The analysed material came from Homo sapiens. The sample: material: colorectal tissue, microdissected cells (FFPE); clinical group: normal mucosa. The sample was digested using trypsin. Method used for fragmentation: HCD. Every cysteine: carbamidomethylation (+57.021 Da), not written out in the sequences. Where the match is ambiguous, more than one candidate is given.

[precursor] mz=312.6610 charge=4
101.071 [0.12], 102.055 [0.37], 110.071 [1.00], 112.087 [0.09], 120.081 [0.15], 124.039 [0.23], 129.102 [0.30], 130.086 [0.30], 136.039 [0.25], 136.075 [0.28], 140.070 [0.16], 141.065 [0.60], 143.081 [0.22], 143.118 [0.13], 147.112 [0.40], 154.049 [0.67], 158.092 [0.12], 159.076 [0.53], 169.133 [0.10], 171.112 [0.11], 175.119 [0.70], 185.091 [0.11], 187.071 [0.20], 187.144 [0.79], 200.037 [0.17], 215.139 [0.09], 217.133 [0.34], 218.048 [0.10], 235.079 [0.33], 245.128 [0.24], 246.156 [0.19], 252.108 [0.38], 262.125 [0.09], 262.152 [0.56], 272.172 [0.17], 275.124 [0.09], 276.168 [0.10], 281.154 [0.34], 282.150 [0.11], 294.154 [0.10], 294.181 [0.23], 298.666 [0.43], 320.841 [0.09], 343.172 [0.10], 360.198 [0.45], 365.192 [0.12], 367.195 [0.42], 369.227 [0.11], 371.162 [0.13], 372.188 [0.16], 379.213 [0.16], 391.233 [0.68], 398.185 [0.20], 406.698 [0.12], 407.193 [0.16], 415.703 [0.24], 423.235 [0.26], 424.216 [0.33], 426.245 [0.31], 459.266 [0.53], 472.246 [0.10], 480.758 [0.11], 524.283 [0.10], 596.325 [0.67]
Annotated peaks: 175.119: y1, 246.156: y2, 360.198: y3, 459.266: y4, 596.325: y5, 298.666: y5^2, 367.195: y6^2, 424.216: y7^2, 480.758: y8^2, 320.841: y8^3, 187.071: b2, 158.092: y1-17, 343.172: y3-17, 415.703: y7-17^2, 472.246: y8-17^2, 159.076: a2, 365.192: int LNH, 102.055: Imm-E, 110.071: Imm-H, 112.087: Imm-R-17
Peptide candidates: {"GETLNHHVNAR": "99%"}
Calculated mass: 1246.6167 Da
Precursor error: -1.4 ppm
Explained intensity: 39%
Bond coverage: 9 of 10
From protein: Retinol dehydrogenase 13 (RDH13, Q8NBN7)
Organism: Homo sapiens
Order not fixed by the main ion series: G1-E2